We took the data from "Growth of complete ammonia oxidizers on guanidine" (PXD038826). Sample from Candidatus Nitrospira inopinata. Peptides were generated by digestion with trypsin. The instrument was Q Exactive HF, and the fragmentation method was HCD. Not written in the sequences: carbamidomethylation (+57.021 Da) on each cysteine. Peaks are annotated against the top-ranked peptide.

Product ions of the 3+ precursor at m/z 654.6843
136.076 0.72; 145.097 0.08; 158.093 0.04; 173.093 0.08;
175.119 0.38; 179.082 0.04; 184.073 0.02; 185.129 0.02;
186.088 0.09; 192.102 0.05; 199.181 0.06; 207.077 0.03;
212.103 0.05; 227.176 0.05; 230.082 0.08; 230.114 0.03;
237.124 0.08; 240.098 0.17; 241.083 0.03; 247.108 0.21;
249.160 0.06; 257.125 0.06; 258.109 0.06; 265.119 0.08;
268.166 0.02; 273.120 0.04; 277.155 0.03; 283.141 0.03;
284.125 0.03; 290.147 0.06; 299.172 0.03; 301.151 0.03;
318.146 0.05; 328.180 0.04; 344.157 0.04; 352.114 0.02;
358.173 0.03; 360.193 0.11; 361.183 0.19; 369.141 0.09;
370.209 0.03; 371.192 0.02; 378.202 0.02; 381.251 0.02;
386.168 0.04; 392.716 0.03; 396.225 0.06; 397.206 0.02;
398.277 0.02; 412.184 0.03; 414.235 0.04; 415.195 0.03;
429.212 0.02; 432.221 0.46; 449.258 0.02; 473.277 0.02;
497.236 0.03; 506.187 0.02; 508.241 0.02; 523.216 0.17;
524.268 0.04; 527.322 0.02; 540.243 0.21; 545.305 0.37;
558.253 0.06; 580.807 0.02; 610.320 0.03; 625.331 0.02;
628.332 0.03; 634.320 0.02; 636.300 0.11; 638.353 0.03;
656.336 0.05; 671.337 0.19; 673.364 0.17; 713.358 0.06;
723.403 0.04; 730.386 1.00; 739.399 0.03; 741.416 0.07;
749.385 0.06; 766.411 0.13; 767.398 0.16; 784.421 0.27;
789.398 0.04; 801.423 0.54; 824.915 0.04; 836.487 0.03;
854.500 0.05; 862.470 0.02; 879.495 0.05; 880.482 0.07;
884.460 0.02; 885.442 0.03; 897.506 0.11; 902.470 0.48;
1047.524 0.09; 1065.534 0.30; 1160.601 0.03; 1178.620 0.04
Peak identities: 730.386 = y7, 136.076 = immonium Y, 801.423 = y8, 902.470 = y9, 432.221 = y4, 175.119 = y1, 545.305 = y5, 1065.534 = y10, 784.421 = b6, 247.108 = internal YT-H2O, 540.243 = b4-H2O, 361.183 = y3, 671.337 = b5, 673.364 = y6, 240.098 = b2-H2O, 767.398 = b6-NH3, 766.411 = b6-H2O, 897.506 = b7, 360.193 = internal IYT-H2O, 1047.524 = y10-H2O, 186.088 = internal GQ, 369.141 = b3-H2O, 237.124 = internal YT-CO, 265.119 = internal YT, 173.093 = internal TA, 145.097 = internal TA-CO, 880.482 = b7-NH3, 290.147 = y2, 258.109 = b2, 713.358 = y7-NH3, 257.125 = internal AGQ, 396.225 = internal EK(+43.01)L-H2O, 249.160 = internal IY-CO, 199.181 = internal LL-CO, 558.253 = b4, 656.336 = y6-NH3, 227.176 = internal LL, 879.495 = b7-H2O, 1178.620 = y11, 158.093 = y1-NH3, 524.268 = y10-H2O++, 273.120 = y2-NH3, 414.235 = internal EK(+43.01)L, 328.180 = y6-H2O++, 344.157 = y3-NH3, 301.151 = internal EK(+43.01), 415.195 = y4-NH3, 277.155 = internal IY, 283.141 = internal EK(+43.01)-H2O, 358.173 = internal TAGQ, 230.114 = a2, 299.172 = internal GQL, 885.442 = y9-NH3, 370.209 = internal AGQL, 392.716 = b6++, 241.083 = b2-NH3, 1160.601 = y11-H2O, 527.322 = internal EK(+43.01)LL, 884.460 = y9-H2O, 580.807 = y11-H2O++, 378.202 = internal IYT, 449.258 = b7++, 371.192 = internal LAAD, 185.129 = internal LA, 398.277 = internal K(+43.01)LL, 429.212 = internal QEK(+43.01)
Candidate: EQEK(+43.01)LLIYTAGQLAADR (90%)
Calculated mass: 1961.0218 Da | Explained intensity: 86% | Bonds covered: 14 of 16 | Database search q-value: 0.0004 | Protein match: Urease subunit gamma (ureA, A0A0S4KYC4) | Species: Candidatus Nitrospira | Measured neutral mass: 1961.031 Da